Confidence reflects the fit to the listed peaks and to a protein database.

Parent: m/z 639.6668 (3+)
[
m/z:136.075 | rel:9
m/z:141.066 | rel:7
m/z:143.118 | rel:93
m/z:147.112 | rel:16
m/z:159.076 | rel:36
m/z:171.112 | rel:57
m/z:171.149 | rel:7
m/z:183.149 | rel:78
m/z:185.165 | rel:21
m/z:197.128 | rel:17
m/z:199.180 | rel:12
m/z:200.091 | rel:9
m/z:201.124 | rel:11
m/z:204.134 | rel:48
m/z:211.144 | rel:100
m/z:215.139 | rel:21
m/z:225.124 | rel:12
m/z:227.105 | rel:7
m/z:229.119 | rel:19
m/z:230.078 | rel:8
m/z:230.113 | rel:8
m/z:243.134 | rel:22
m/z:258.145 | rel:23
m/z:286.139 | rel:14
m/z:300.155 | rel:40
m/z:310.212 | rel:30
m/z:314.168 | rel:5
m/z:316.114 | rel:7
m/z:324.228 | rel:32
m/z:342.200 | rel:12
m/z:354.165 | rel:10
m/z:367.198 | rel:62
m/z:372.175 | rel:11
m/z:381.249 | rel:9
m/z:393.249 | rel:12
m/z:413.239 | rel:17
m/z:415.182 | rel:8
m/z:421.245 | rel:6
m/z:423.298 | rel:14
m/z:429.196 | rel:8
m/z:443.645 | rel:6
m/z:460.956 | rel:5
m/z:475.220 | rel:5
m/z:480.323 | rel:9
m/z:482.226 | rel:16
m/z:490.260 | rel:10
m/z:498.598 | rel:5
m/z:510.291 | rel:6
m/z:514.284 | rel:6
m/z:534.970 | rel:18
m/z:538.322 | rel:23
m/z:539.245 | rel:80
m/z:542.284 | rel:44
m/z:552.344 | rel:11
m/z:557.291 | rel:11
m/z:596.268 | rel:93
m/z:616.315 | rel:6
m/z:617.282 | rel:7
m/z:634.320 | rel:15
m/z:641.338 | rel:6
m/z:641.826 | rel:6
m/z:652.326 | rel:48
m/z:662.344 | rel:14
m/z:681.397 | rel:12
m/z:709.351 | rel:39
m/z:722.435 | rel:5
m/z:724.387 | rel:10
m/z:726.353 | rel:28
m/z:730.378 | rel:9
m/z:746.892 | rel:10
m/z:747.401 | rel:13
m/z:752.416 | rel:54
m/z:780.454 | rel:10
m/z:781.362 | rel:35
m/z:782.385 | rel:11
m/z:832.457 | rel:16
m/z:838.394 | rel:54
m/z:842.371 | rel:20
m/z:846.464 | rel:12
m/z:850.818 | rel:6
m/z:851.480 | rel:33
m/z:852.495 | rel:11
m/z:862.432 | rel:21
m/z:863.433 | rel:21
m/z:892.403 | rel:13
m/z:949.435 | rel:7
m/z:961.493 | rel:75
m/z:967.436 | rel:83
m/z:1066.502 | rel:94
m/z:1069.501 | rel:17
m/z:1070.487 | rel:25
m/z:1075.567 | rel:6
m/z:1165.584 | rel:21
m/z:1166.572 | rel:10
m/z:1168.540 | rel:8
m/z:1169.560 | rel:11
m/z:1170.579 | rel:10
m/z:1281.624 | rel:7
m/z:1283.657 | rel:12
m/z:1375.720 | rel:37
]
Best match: AVELEPLVVEE(+57.02)LGDYGK [0.35]; alternatively AVELEPLVVEELGD(+57.02)YGK [0.30]; alternatively AVELEPLVVE(+57.02)ELGDYGK [0.05]
Neutral mass: 1915.979 Da
Interpreted peaks, taking the likeliest candidate: 136.075 immonium Y | 143.118 a2+ | 147.112 y1+ | 171.112 b2+ | 183.149 PL-CO internal | 201.124 VE-CO internal | 204.134 y2+ | 211.144 PL internal | 215.139 EL-CO internal | 225.124 EL-H2O internal | 227.105 EP internal | 229.119 VE internal | 243.134 EL internal | 286.139 LGD internal | 300.155 b3+ | 310.212 PLV internal | 316.114 EE(+57.02) internal | 342.200 VEL internal | 354.165 ELE-H2O internal | 367.198 y3+ | 372.175 ELE internal | 413.239 b4+ | 415.182 VEE(+57.02) internal | 429.196 EE(+57.02)L internal | 475.220 y8-H2O++ | 482.226 y4+ | 514.284 a5+ | 538.322 PLVVE internal | 539.245 y5+ | 542.284 b5+ | 634.320 y6-H2O+ | 652.326 y6+ | 724.387 PLVVEE(+57.02) internal | 752.416 b7+ | 838.394 y7+ | 851.480 b8+ | 949.435 y8-H2O+ | 967.436 y8+ | 1066.502 y9+ | 1165.584 y10+ | 1375.720 y12+

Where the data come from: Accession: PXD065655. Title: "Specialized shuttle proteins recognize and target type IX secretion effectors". In terms of species, the sample is from Flavobacterium johnsoniae. Conditions of this sample: strain: CJ1827 (streptomycin-resistant derivative of ATCC 17061); material: cell lysate; medium: Casitone Yeast Extract (CYE); extract: anti-GFP co-immunoprecipitation after DSSO cross-linking. Proteins were subjected to digestion with trypsin. Instrument = Q Exactive Plus. Note that fragments of known charge are reported as if singly charged.